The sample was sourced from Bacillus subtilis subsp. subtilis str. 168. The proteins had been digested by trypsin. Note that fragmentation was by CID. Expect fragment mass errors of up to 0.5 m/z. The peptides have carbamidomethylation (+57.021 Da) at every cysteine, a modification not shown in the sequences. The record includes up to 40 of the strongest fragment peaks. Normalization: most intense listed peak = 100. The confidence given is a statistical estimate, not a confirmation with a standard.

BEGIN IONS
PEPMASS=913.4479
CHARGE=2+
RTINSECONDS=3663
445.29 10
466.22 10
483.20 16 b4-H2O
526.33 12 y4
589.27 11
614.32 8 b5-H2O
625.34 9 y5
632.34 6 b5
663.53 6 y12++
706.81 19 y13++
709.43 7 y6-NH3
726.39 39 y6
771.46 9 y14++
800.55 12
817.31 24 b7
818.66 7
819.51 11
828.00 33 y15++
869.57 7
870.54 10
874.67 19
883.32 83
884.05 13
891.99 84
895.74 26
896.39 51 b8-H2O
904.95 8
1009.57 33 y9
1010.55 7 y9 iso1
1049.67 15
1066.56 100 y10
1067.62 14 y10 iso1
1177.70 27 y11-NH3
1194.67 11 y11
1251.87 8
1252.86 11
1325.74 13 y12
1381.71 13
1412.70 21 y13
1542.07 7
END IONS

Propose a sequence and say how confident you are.
(+43.01)-QLESMQGPSVTVNHQK (0.85)